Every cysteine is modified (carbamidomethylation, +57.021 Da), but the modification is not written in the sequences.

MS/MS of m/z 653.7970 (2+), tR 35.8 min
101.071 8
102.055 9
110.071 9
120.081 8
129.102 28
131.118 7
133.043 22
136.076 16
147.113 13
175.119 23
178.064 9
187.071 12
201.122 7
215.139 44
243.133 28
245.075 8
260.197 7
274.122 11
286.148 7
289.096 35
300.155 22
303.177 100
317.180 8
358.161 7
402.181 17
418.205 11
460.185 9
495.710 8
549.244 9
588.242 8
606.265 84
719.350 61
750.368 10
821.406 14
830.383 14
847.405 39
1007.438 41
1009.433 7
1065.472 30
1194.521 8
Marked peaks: y_1 at 175.12, y_2 at 303.18, y_3 at 418.21, y_4 at 549.24, y_5 at 606.27, y_6 at 719.35, y_7 at 847.41, y_8 at 1007.44, b_2 at 187.07, b_3 at 300.16, b_4 at 460.19, b_5 at 588.24, y_2-NH3 at 286.15, y_7-NH3 at 830.38, y_8-NH3++ at 495.71, internal IC at 274.12, internal CQ at 289.10, internal ICQ at 402.18, imm. Q at 101.07, imm. C(cam) at 133.04
Peptide matches:
- ADICQLGMDQR (firm, 99%)
Modified residues: only the fixed ones | Molecular formula: C51H87N17O19S2 | Calculated mass: 1305.5806 Da | Precursor error: -0.8 ppm | Share of listed intensity explained: 66% | Cleavages seen: 9 of 10 | Observed mass: 1305.579 Da | Order not shown by the fragments: A1-D2

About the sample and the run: Sample details: organism: Frankia alni; strain: ACN14a. Protease: trypsin. Spectrometer: Q Exactive HF.